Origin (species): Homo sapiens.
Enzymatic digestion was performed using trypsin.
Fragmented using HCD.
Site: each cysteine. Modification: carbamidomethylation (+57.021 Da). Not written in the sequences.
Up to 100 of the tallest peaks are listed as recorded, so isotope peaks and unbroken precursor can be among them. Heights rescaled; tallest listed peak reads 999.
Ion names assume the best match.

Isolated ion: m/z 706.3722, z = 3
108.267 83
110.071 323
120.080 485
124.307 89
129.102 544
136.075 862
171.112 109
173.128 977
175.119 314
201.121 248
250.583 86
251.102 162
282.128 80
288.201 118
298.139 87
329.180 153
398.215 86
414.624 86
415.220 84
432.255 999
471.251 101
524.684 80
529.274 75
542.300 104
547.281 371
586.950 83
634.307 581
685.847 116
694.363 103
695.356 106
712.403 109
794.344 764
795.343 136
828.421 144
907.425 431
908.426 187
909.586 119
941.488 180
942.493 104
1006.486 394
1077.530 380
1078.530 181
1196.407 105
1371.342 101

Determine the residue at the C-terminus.
R, that is, arginine.

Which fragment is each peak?
175.119 [y1]; 288.201 [y2]; 432.255 [y4]; 547.281 [y5]; 634.307 [y6]; 794.344 [y7]; 907.425 [y8]; 1006.486 [y9]; 1077.530 [y10]; 201.121 [b2]; 329.180 [b3]; 828.421 [b8]; 941.488 [b9]; 471.251 [b9 2+]; 415.220 [y4-NH3]; 529.274 [y5-H2O]; 173.128 [a2]; 171.112 [int VA]; 795.343 [y7 13C]; 908.426 [y8 13C]; 942.493 [b9 13C]; 1078.530 [y10 13C]

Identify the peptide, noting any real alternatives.
TVQAGKENLVAVLCSN[+0.9840]GSIR
Certainty: 99%